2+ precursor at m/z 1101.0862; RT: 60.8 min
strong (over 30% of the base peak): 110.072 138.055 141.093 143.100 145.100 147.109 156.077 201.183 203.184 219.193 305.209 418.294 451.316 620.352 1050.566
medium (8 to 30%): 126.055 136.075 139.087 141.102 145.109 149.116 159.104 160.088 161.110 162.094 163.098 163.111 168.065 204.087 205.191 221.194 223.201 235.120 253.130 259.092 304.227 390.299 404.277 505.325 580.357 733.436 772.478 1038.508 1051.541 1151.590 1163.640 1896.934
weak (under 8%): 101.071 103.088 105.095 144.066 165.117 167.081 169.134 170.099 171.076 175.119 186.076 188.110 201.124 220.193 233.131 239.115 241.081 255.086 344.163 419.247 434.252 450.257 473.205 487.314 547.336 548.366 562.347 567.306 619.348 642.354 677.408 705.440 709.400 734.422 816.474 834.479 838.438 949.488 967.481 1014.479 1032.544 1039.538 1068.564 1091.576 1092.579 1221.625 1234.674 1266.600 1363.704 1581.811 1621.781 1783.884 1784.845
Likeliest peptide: [iTRAQ8plex]-ISDLTTN[Deamidated]LAEEEEK[iTRAQ8plex], 0.98
Mods: an iTRAQ 8-plex tag on the N-terminus, deamidation on N7 and an iTRAQ 8-plex tag on K14; Calculated monoisotopic mass: 2200.1572 Da; Precursor mass error: +0.3 ppm; Backbone bonds with an ion: 12 of 13; Protein's organism: Homo sapiens; Neutral mass: 2200.158 Da
Explained peaks:
305.21 tag ion
390.30 a1
418.29 b1
451.32 y1
487.31 b2-H2O
505.33 b2
562.35 y2-H2O
567.31 y7-H2O++
580.36 y2
620.35 b3
705.44 a4
709.40 y3
733.44 b4
816.47 b5-H2O
834.48 b5
838.44 y4
967.48 y5
1032.54 b7-H2O
1038.51 y6
1050.57 b7
1151.59 y7
1163.64 b8
1234.67 b9
1363.70 b10
1581.81 y11

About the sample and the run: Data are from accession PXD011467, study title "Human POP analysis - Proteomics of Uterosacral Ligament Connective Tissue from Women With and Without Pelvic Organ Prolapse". The material is from Homo sapiens. Digestion enzyme: trypsin. Data were collected on Q Exactive.